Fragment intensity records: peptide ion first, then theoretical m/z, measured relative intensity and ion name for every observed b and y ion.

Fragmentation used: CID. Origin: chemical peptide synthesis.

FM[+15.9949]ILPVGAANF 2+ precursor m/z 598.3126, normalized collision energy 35
280.129	120	y2
295.111	70	b2
351.166	130	y3
408.195	200	b3
422.203	30	y4
479.225	200	y5
521.279	859	b4
578.293	50	y6
618.332	30	b5
675.346	999	y7
717.400	270	b6
774.422	70	b7
788.430	120	y8
845.459	340	b8
901.514	20	y9
916.496	260	b9
1030.539	140	b10

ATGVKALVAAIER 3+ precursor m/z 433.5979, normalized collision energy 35
173.092	100	b2
175.119	30	y1
209.126	70	y3++
244.645	200	y4++
280.164	639	y5++
304.162	370	y2
321.203	50	b7++
329.182	230	b4
370.737	360	b8++
386.240	20	y7++
406.255	519	b9++
417.246	999	y3
421.758	80	y8++
441.774	290	b10++
457.277	40	b5
485.806	30	y9++
488.283	809	y4
498.316	140	b11++
528.314	20	b6
535.340	20	y10++
559.320	709	y5
562.837	60	b12++
563.851	639	y11++
614.375	50	y12++
641.398	300	b7
658.388	40	y6
740.466	509	b8
811.504	170	b9
882.541	90	b10

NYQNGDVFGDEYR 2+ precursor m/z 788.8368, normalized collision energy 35
278.114	70	b2
338.182	260	y2
406.172	170	b3
443.209	30	y7++
467.225	340	y3
500.722	40	y8++
520.215	110	b4
529.233	40	y9++
577.237	70	b5
582.252	250	y4
586.254	20	y10++
639.273	999	y5
650.284	619	y11++
692.263	190	b6
731.815	220	y12++
885.410	340	y7
938.400	220	b8
995.422	60	b9
1000.437	180	y8
1057.458	430	y9
1110.449	100	b10
1171.501	669	y10
1239.491	70	b11
1299.560	250	y11
1402.555	70	b12

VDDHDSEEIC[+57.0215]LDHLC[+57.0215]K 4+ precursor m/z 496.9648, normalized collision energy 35
215.103	20	b2
279.147	10	y4++
291.611	20	b5++
353.509	20	y8+++
393.202	30	y6++
399.649	40	b7++
464.170	60	b8++
468.548	20	y11+++
473.218	150	y7++
506.890	10	y12+++
529.760	150	y8++
552.577	40	y13+++
582.215	10	b5
590.919	310	y14+++
594.281	150	y9++
629.261	999	y15+++
658.802	30	y10++
669.247	10	b6
672.313	10	y5
702.318	30	y11++
759.832	20	y12++
785.397	10	y6
798.290	20	b7
828.361	20	y13++
927.333	20	b8

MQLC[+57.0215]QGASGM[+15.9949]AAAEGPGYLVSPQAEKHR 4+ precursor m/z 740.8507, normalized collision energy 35
260.106	20	b2
312.178	20	y2
318.170	20	y8+++
373.190	70	b3
384.709	20	y6++
388.888	10	y10+++
433.236	10	y7++
440.273	10	y3
462.249	10	y12+++
476.752	20	y8++
494.600	120	y13+++
513.607	70	y14+++
526.286	50	y9++
533.221	80	b4
556.622	30	y15+++
569.315	50	y4
580.301	100	y16+++
582.828	40	y10++
603.980	60	y17+++
627.659	100	y18+++
640.353	50	y5
661.280	170	b5
664.359	90	y11++
676.670	180	y19+++
692.870	90	y12++
695.678	130	y20+++
718.301	80	b6
724.688	320	y21+++
748.367	30	y22+++
767.374	90	y23+++
768.411	70	y6
769.907	999	y14++
789.338	230	b7
810.061	180	y24+++
834.429	739	y15++
863.404	100	y25+++
865.464	220	y7
869.947	999	y16++
876.370	70	b8
901.099	90	y26+++
905.466	500	y17++
929.428	40	b27+++
933.392	110	b9
940.984	270	y18++
943.785	40	y27+++
952.496	80	y8
1014.502	60	y19++
1043.013	30	y20++
1051.564	50	y9
1080.427	40	b10
1086.529	20	y21++
1151.464	20	b11
1222.501	30	b12
1294.603	10	y25++
1479.603	10	b15

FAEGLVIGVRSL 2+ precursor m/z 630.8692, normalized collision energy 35
219.113	130	b2
348.155	50	b3
372.242	10	y7++
375.235	350	y3
405.177	40	b4
428.784	50	y8++
457.295	20	y9++
474.303	240	y4
518.261	330	b5
521.806	450	b10++
531.325	999	y5
557.335	150	y11++
565.322	959	b11++
617.329	500	b6
644.409	779	y6
730.413	460	b7
743.477	529	y7
787.435	170	b8
856.561	70	y8
886.503	270	b9
913.583	140	y9
1042.604	290	b10
1129.636	50	b11

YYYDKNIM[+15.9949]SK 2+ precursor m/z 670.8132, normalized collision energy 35
234.145	80	y2
327.134	420	b2
368.705	50	y6++
381.180	130	y3
426.218	30	y7++
490.197	70	b3
494.264	80	y4
507.750	999	y8++
589.282	529	y9++
597.760	10	b9++
605.224	240	b4
608.307	380	y5
733.319	50	b5
736.402	509	y6
847.362	60	b6
851.429	480	y7
960.446	110	b7
1014.492	979	y8
1107.482	140	b8
1177.556	30	y9
1194.514	40	b9